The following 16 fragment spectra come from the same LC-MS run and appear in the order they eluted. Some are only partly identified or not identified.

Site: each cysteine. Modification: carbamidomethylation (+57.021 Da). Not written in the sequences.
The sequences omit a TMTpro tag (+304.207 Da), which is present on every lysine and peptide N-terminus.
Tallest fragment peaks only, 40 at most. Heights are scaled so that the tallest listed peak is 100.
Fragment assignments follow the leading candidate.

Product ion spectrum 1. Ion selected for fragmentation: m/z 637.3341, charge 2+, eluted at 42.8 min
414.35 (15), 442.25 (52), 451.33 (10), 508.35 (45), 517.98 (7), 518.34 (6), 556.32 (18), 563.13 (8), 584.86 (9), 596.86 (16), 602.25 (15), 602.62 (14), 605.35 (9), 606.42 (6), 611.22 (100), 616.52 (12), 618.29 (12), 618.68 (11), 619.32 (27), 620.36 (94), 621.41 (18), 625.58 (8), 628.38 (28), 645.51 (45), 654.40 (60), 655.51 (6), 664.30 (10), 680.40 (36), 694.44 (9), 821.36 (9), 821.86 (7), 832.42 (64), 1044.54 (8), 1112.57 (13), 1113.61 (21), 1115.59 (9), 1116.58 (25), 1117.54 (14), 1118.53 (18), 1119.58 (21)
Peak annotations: y5 620.36, y7 832.42, b1 442.25, b3 654.40, y5-H2O 602.25, a1 414.35, prec-H2O(2+) 628.38, y5 13C 621.41, b3 13C 655.51
Leading candidate: HPDWTSAR 90%
Formula: C50[13C]7H85N15[15N]2O16

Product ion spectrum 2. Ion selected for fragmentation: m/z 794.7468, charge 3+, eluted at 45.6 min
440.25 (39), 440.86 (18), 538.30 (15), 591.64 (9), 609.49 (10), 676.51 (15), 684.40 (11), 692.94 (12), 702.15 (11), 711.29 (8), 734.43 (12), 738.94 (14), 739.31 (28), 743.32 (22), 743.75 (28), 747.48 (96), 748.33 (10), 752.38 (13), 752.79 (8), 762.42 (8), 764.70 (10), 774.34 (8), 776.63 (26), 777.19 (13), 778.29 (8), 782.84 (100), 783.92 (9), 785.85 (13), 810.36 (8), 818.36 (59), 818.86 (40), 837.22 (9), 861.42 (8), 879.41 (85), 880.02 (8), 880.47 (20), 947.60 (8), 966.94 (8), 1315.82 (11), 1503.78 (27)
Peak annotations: y2 538.30, y4 782.84, y5 879.41, y5(2+) 440.25, y13(2+) 818.36, b5 676.51, b6 747.48, b12 1315.82, b13(2+) 702.15, b14 1503.78, b14(2+) 752.38, b18(2+) 966.94, y5-H2O 861.42, b13-H2O(2+) 692.94, b14-H2O(2+) 743.32, b6 13C 748.33, y4 13C 783.92
Leading candidate: AAGATAPPSTADSTPEDSK 90%
Formula: C88[13C]14H166N22[15N]4O38

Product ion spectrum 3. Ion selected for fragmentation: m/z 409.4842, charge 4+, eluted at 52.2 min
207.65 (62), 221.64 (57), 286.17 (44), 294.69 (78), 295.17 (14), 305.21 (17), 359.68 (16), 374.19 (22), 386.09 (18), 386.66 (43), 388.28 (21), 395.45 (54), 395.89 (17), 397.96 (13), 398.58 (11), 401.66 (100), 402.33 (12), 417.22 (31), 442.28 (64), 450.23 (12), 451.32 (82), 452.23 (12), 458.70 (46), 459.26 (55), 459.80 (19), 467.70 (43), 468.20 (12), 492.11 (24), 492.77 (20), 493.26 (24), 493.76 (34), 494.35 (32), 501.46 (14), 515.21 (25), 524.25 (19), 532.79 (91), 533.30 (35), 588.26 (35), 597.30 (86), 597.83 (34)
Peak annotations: y1 451.32, y2 588.26, y4(2+) 401.66, y5(2+) 459.26, y6(2+) 532.79, y7(2+) 597.30, b1 442.28, b1(2+) 221.64, b2(2+) 286.17, b3(2+) 359.68, b4(2+) 417.22, b5(2+) 467.70, b7(3+) 395.89, y1 13C 452.23
Leading candidate: HEFDTLHK 99%
Formula: C62[13C]14H117N15[15N]4O20

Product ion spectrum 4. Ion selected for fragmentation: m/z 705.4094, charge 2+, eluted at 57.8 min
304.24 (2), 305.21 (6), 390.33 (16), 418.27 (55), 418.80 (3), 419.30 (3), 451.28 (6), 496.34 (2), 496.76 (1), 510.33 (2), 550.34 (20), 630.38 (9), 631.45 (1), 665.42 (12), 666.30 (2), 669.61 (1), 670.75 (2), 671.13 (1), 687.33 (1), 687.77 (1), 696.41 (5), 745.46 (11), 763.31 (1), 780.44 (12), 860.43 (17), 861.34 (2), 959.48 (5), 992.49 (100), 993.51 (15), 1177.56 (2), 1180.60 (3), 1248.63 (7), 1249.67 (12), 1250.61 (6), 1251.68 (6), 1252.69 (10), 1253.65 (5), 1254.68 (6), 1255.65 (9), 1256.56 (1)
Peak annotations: y1 451.28, y2 550.34, y3 665.42, y4 780.44, y6 992.49, b1 418.27, b3 630.38, b4 745.46, b5 860.43, b6 959.48, a1 390.33, prec-H2O(2+) 696.41, b3 13C 631.45, y3 13C 666.30, b5 13C 861.34, y6 13C 993.51
Leading candidate: IPDDDVK 99%
Formula: C50[13C]14H106N10[15N]4O20

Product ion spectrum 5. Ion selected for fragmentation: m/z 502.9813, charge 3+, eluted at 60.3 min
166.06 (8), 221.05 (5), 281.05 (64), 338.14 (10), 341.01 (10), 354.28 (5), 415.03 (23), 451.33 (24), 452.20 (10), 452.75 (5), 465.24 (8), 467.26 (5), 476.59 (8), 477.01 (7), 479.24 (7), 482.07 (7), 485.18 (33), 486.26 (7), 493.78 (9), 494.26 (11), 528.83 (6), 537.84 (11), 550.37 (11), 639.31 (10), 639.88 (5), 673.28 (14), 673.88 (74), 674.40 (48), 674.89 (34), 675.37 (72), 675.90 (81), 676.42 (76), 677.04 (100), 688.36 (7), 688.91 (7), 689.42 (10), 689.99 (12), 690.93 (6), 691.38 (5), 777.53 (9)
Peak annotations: y1 451.33, y2 550.37, y5(2+) 467.26, b5(2+) 479.24, b6(2+) 528.83
Leading candidate: RLYGYVK 90%
Formula: C59[13C]14H117N13[15N]4O16

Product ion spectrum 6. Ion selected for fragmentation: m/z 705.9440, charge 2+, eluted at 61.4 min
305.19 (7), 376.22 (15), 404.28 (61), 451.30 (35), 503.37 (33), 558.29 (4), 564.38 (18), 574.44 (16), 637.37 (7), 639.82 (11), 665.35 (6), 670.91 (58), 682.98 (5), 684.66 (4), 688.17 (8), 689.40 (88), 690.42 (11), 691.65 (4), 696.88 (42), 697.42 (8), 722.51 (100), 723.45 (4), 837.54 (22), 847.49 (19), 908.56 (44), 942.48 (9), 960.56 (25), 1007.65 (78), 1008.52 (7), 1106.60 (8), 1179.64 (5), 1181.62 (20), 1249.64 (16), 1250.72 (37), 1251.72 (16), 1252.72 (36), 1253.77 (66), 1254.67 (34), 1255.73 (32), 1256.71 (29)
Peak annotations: y1 451.30, y2 564.38, y3 665.35, y4 722.51, y5 837.54, y6 908.56, y7 1007.65, b1 404.28, b2 503.37, b3 574.44, b4 689.40, b6 847.49, b7 960.56, b7-H2O 942.48, a1 376.22, prec-H2O(2+) 696.88, b4 13C 690.42, y4 13C 723.45, y7 13C 1008.52
Leading candidate: VVADGTLK 99%
Formula: C51[13C]14H113N11[15N]4O18

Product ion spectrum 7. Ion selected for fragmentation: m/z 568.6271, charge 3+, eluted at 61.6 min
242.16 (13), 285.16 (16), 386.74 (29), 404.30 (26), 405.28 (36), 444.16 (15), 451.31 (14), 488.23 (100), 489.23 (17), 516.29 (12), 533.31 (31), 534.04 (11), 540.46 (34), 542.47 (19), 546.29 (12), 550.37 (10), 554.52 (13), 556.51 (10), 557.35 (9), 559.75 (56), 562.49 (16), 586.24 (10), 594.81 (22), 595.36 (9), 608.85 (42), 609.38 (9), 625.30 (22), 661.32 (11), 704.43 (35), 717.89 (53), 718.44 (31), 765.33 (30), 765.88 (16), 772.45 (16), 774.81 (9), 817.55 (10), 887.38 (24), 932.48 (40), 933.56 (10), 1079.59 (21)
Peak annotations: y4 488.23, y5 625.30, y6 772.45, y6(2+) 386.74, y7 887.38, y7(2+) 444.16, y10(2+) 586.24, b2 533.31, b4 704.43, b5 817.55, b6 932.48, b7 1079.59, b7(2+) 540.46, b8(2+) 608.85, b11(2+) 765.33, y4 13C 489.23, b6 13C 933.56
Leading candidate: LDNGIDFHPTDR 99%
Formula: C68[13C]7H115N19[15N]2O24

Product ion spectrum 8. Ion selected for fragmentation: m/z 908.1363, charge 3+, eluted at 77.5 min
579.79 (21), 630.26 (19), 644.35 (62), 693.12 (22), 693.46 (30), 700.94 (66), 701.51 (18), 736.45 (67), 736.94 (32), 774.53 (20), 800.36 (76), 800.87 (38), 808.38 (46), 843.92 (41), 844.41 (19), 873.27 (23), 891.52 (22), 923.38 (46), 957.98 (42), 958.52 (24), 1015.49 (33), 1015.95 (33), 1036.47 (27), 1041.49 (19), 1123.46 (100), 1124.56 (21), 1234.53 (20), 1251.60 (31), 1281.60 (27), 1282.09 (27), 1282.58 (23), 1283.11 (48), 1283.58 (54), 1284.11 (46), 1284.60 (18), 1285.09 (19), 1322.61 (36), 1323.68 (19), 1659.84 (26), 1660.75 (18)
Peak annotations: y6 693.46, y7 808.38, y8 923.38, y9 1036.47, y11 1251.60, y12 1322.61, b7(2+) 579.79, b8(2+) 644.35, b9(2+) 700.94, b10(2+) 736.45, b11(2+) 800.36, b12(2+) 843.92, b14(2+) 957.98, b15(2+) 1015.49, y11-NH3 1234.53, b13-H2O(2+) 891.52, y10 or b17(2+) 1123.46, y12 13C 1323.68
Leading candidate: RLPTEQEELAQSLDDNTVFGR 90%
Formula: C110[13C]7H189N31[15N]2O41

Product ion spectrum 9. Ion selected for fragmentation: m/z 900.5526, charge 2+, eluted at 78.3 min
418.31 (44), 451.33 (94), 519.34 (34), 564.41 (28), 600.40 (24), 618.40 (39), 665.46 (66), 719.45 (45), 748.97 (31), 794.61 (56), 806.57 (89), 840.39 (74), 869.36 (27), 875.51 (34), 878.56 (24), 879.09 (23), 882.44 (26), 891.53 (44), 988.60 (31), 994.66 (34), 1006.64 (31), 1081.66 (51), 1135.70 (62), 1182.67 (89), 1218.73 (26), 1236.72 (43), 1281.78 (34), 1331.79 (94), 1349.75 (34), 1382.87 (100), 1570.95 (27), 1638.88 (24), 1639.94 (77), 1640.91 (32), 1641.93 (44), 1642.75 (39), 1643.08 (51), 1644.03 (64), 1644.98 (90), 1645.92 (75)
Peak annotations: y1 451.33, y2 564.41, y3 665.46, y4 794.61, y6 994.66, y7 1081.66, y8 1182.67, y9 1281.78, y10 1382.87, b1 418.31, b2 519.34, b3 618.40, b4 719.45, b5 806.57, b7 1006.64, b8 1135.70, b9 1236.72, b10 1349.75, b3-H2O 600.40, b6-H2O 875.51, b7-H2O 988.60, b9-H2O 1218.73, b10-H2O 1331.79, prec-H2O(2+) 891.53
Leading candidate: LTVTSSIETIK 99%
Formula: C68[13C]14H144N14[15N]4O25

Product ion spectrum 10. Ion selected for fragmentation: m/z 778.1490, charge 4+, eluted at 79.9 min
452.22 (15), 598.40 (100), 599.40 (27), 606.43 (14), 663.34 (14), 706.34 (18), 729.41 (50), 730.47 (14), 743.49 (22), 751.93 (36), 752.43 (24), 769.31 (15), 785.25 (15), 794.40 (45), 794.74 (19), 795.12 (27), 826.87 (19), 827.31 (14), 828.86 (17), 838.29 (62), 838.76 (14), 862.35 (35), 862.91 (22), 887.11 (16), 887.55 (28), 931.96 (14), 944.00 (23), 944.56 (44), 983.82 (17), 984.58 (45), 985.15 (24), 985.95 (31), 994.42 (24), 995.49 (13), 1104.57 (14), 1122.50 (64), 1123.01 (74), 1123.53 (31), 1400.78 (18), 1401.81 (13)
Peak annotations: y2 598.40, y3 729.41, y11(2+) 826.87, y12(2+) 862.35, y13(2+) 944.00, y15(3+) 706.34, b3 663.34, b6 994.42, b17(2+) 1123.01, b19(3+) 838.29, y2 13C 599.40, y3 13C 730.47, b6 13C 995.49
Leading candidate: MNLDTDTQYAFTRPVADHMFK 90%
Formula: C126[13C]14H215N31[15N]4O40S2

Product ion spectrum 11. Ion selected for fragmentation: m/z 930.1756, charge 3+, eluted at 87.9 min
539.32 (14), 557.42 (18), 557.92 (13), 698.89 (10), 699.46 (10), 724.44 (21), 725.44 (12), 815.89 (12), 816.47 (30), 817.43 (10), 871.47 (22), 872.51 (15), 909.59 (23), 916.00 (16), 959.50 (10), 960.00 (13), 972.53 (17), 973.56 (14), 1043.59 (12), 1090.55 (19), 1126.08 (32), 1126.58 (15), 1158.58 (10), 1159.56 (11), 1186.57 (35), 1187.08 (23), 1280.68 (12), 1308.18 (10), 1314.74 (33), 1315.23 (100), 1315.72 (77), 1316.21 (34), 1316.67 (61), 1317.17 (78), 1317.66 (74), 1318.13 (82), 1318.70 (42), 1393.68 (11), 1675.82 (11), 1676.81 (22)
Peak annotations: y5 539.32, y8 724.44, y9 871.47, y10 972.53, y11 1158.58, y16 1675.82, y22(2+) 1186.57, b7(2+) 557.42, b10(2+) 698.89, b12(2+) 815.89, b14(2+) 960.00, b17(2+) 1090.55, b18(2+) 1126.08, b22(2+) 1308.18, y8 13C 725.44, y9 13C 872.51, y10 13C 973.56
Leading candidate: ILTVRPEPGEYAWTFGGAPPVAR 90%
Formula: C124[13C]7H199N31[15N]2O34

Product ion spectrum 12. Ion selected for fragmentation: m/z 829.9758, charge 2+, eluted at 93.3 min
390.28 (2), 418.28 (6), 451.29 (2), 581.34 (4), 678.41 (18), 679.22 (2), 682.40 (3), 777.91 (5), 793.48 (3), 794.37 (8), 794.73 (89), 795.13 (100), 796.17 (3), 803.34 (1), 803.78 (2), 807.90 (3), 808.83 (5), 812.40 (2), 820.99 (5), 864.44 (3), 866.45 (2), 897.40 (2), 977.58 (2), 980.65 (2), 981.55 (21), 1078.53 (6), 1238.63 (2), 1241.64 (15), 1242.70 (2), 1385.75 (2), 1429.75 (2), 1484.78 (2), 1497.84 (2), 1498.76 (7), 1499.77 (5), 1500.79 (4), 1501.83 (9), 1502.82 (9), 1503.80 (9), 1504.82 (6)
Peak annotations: y6 678.41, y7 793.48, y8 864.44, y9 977.58, y10 1078.53, y11 1241.64, b1 418.28, b2 581.34, b3 682.40, b6 981.55, b9 1238.63, b10 1385.75, b11 1484.78, a1 390.28, prec-H2O(2+) 820.99, y6 13C 679.22, y11 13C 1242.70
Leading candidate: LYTLADTVGFVR 99%
Formula: C71[13C]7H124N16[15N]2O21

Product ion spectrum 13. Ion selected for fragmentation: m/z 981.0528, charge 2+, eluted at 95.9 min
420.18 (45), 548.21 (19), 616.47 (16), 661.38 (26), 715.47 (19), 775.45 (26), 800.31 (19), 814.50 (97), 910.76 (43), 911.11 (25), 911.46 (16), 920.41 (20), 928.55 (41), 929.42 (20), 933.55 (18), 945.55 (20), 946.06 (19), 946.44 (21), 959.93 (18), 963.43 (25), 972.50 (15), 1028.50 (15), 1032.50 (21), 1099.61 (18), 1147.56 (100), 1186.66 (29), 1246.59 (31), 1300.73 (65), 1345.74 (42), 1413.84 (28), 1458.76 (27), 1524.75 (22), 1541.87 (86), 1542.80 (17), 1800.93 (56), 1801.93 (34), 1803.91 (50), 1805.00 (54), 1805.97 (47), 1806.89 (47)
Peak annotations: y5 616.47, y6 715.47, y7 814.50, y9 1028.50, y10 1099.61, y11 1186.66, y12 1300.73, y13 1413.84, y14 1541.87, b1 420.18, b2 548.21, b3 661.38, b4 775.45, b6 933.55, b7 1032.50, b8 1147.56, b9 1246.59, b10 1345.74, b11 1458.76, y8-H2O 911.46, y14-NH3 1524.75, y14 13C 1542.80
Leading candidate: DQINSAVDVVIQLSR 99%
Formula: C78[13C]7H146N22[15N]2O28

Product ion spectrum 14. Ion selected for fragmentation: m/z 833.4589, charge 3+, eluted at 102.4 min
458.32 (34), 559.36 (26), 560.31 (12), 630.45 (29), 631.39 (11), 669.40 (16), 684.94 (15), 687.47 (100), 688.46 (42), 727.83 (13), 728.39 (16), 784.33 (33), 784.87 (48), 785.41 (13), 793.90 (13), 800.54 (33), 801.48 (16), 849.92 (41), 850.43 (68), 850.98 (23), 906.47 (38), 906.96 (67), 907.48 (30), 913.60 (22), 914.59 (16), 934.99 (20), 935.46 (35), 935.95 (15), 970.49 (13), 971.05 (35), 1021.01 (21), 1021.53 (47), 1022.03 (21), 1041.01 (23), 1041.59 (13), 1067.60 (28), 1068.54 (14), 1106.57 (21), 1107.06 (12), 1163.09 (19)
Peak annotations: y4 458.32, y5 559.36, y6 630.45, y7 687.47, y8 800.54, y9 913.60, b7 1067.60, b13(2+) 850.43, b14(2+) 906.96, b15(2+) 935.46, b16(2+) 970.49, b17(2+) 1021.53, b19(2+) 1106.57, b20(2+) 1163.09, y7-H2O 669.40, b11-H2O(2+) 727.83, b12-H2O(2+) 784.33, y5 13C 560.31, y6 13C 631.39, y7 13C 688.46, y8 13C 801.48, y9 13C 914.59, b7 13C 1068.54
Leading candidate: STWTTSVCTGSLILGATGLLR 90%
Formula: C103[13C]7H185N27[15N]2O34S

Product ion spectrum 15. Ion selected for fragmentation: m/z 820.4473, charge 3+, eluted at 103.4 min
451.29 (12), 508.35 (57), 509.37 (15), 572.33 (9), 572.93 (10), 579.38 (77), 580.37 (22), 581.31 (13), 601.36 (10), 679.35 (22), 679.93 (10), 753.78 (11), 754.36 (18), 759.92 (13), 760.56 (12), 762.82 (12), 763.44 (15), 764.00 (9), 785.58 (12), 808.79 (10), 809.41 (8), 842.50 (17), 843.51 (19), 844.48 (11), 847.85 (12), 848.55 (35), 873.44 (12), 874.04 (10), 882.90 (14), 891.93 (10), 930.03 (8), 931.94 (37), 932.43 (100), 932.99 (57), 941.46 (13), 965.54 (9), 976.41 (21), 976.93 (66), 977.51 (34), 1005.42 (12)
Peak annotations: y1 451.29, y2 508.35, y3 579.38, b11(2+) 762.82, b13(2+) 847.85, b16(2+) 976.93, b15-H2O(2+) 931.94, y3 13C 580.37
Leading candidate: M[Oxidation]GPWAQAVFDTLGSVAGK 60%

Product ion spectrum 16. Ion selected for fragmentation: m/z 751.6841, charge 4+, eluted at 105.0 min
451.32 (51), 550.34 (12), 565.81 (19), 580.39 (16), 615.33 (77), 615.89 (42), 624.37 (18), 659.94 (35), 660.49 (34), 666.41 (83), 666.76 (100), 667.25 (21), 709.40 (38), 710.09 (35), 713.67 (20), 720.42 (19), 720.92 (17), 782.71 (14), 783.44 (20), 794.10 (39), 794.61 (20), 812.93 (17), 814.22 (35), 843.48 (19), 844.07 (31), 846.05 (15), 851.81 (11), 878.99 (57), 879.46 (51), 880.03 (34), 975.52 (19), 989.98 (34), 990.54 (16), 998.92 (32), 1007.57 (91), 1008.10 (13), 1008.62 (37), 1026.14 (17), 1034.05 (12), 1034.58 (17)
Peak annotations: y3 451.32, y8 1007.57, y9(2+) 720.42, y10(2+) 794.10, y11(2+) 843.48, y12(2+) 878.99, b11(2+) 659.94, b12(2+) 709.40, b13(2+) 783.44, y4-H2O or y12-H2O(3+) 580.39
Leading candidate: TVVDSLAGTVAVFKPQIAFFER 90%
Formula: C128[13C]14H225N29[15N]4O37

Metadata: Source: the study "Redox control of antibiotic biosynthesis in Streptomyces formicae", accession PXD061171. Organism of origin: Streptomyces formicae. Experimental condition: material: whole-cell biomass; medium: SFM agar; time: 5 days growth. Protein digestion was performed with trypsin. The measurements used Orbitrap Eclipse as the mass spectrometer and CID for fragmentation. The fragment scans are low resolution (about ±0.5 m/z).